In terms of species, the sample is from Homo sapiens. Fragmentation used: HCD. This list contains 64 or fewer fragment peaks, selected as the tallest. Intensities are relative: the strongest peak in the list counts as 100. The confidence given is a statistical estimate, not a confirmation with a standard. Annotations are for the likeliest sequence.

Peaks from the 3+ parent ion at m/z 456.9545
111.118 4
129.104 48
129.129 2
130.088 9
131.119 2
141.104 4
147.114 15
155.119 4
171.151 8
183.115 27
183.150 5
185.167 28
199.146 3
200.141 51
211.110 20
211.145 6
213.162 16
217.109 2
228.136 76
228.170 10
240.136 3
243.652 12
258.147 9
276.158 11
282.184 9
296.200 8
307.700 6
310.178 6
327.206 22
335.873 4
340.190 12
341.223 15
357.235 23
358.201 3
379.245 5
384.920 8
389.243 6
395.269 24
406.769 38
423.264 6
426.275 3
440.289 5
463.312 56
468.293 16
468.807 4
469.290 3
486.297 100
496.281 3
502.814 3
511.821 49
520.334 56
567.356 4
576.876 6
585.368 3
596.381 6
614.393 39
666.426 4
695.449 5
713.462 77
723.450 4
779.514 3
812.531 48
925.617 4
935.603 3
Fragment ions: 129.104: y1-H2O | 130.088: y1-NH3 | 147.114: y1 | 171.151: int. VV-CO | 183.150: int. PL-CO | 185.167: int. LV-CO | 199.146: int. VV | 200.141: int. LN-CO | 211.145: int. PL | 213.162: int. LV | 228.136: int. LN | 243.652: y4++ | 258.147: y2-H2O | 276.158: y2 | 307.700: y5++ | 327.206: int. NLV | 340.190: int. PLE | 341.223: int. LNL | 357.235: y6++ | 384.920: y10+++ | 389.243: y3 | 406.769: y7++ | 426.275: int. NLVV | 440.289: int. LNLV | 463.312: y8++ | 486.297: y4 | 511.821: y9-NH3++ | 520.334: y9++ | 576.876: y10++ | 596.381: y5-H2O | 614.393: y5 | 695.449: y6-H2O | 713.462: y6 | 812.531: y7 | 925.617: y8
Best candidate: SKLNLVVKPLEK selected as M+1
P(correct): 80%
Alternatives: SKLN[Deamidated]LVVKPLEK (10%)
Either deamidation, or the instrument picked a heavier isotope.
Protein match: Ubiquitin-like protein 4A (UBL4A, P11441)
Protein positions: 65-76
Measured neutral mass: 1367.842 Da (M+1 peak)